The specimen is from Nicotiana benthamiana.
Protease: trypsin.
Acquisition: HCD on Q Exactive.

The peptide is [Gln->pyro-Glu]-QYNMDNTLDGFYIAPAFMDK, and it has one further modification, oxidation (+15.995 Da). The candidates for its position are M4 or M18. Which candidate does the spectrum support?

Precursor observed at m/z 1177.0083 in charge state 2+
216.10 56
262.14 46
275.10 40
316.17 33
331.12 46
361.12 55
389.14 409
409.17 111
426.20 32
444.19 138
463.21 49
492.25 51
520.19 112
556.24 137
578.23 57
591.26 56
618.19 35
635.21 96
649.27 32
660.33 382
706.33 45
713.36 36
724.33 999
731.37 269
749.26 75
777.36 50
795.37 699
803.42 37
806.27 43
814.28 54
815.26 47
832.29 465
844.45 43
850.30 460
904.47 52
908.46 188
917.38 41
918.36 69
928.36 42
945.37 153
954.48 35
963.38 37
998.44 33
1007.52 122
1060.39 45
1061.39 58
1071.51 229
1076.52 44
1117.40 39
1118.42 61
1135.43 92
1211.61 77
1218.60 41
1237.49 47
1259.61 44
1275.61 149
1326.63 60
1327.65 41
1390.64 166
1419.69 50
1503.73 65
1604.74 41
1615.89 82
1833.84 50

The modification is located at M18, i.e. [Gln->pyro-Glu]-QYNMDNTLDGFYIAPAFM[Oxidation]DK. It is M18, and not M4, that fits y6 at 724.33, y7 at 795.37 and b7 at 850.30.

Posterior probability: 99%
Matched peaks:
216.10 → internal NT
262.14 → y2
275.10 → b2
316.17 → internal PAF
331.12 → internal DNT
361.12 → internal NMD
389.14 → b3
409.17 → y3
492.25 → y4-CH4SO
520.19 → b4
556.24 → y4
578.23 → internal PAFM[Oxidation]D
618.19 → b5-NH3
635.21 → b5
660.33 → y6-CH4SO
706.33 → y6-H2O
724.33 → y6
731.37 → y7-CH4SO
749.26 → b6
777.36 → y7-H2O
795.37 → y7
832.29 → b7-H2O
844.45 → y8-CH4SO
850.30 → b7
908.46 → y8
945.37 → b8-H2O
963.38 → b8
1007.52 → y9-CH4SO
1060.39 → b9-H2O
1061.39 → b9-NH3
1071.51 → y9
1117.40 → b10-H2O
1118.42 → b10-NH3
1135.43 → b10
1211.61 → y11-CH4SO
1218.60 → y10
1275.61 → y11
1326.63 → y12-CH4SO
1390.64 → y12
1503.73 → y13
1604.74 → y14
1833.84 → y16